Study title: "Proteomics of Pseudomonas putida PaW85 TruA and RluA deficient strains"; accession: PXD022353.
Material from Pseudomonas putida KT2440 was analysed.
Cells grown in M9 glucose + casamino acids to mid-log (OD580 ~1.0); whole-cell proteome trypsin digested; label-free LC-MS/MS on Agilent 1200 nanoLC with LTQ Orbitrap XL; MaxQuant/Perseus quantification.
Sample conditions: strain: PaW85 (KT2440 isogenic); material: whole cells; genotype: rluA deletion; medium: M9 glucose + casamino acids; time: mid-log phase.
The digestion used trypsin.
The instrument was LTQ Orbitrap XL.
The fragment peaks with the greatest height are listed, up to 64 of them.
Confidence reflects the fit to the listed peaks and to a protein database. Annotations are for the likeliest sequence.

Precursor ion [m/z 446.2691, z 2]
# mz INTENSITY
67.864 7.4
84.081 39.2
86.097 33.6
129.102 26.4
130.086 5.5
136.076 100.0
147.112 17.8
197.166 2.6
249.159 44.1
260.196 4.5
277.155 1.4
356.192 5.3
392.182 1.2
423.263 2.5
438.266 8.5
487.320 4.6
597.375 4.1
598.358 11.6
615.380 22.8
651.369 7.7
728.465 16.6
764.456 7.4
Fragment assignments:
y1 +K: 147.112
y2 +L: 260.196
y4 +NL: 487.320
y5 +Q: 615.380
y6 +L: 728.465
b2 +YL: 277.155
y1-H2O: 129.102
y1-NH3: 130.086
y5-NH3: 598.358
a2: 249.159
internal-LQN: 356.192
imm. K-NH3: 84.081
imm. L/I: 86.097
imm. Y: 136.076
Sequence: YLQNLLK (prob. 0.98)
Monoisotopic mass: 890.5226 Da | Explained intensity: 89%